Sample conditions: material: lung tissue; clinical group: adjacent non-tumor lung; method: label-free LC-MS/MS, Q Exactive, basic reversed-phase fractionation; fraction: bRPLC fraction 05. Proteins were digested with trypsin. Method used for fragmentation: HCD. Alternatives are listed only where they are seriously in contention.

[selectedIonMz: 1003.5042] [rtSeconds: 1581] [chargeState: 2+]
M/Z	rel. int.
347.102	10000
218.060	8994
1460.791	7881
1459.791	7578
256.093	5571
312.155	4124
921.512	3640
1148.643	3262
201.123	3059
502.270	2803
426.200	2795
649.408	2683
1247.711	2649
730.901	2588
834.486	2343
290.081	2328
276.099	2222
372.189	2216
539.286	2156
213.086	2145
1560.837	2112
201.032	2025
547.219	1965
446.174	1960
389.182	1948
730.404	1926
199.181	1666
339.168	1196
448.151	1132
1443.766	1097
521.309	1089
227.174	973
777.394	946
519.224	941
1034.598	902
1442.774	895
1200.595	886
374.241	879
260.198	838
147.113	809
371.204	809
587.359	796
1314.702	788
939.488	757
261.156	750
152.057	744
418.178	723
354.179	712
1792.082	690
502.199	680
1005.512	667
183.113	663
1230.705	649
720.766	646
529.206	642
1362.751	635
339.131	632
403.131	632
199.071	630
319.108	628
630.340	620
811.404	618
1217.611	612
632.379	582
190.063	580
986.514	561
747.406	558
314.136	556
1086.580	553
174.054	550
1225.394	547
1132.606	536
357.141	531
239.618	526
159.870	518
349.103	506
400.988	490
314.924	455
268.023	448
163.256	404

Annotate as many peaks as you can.
147.113 y1 | 183.113 int(VT-H2O) | 190.063 a2 | 201.123 int(VT) | 213.086 int(PD) | 218.060 b2 | 260.198 y2 | 290.081 int(C[Carbamidomethyl]E) | 312.155 int(PDV) | 314.136 int(TPD) | 319.108 a3 | 347.102 b3 | 372.189 int(NISG) | 374.241 y3 | 418.178 a4 | 426.200 int(PDVN) | 446.174 b4 | 519.224 a5 | 521.309 y4 | 529.206 b5-H2O | 539.286 int(PDVNI) | 547.219 b5 | 632.379 y5-NH3 | 649.408 y5 | 730.404 y13++ | 730.901 y13++ 13C | 834.486 y7 | 921.512 y8 | 1034.598 y9 | 1148.643 y10 | 1247.711 y11 | 1362.751 y12 | 1442.774 y13-NH3 | 1443.766 y13-NH3 13C | 1459.791 y13 | 1460.791 y13 13C | 1560.837 y14

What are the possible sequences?
* GC[Carbamidomethyl]EVTPDVNISGQKFNIK (99%)

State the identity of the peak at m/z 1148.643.
The peak at m/z 1148.643 is the ion y10, which here means the last 10 residues (NISGQKFNIK), charge 1+.

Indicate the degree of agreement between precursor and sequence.
Theoretical m/z = 1003.5042, thus error = 0.0 ppm.

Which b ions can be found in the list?
b2, b3, b4 and b5.

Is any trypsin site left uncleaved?
1 missed, following K14.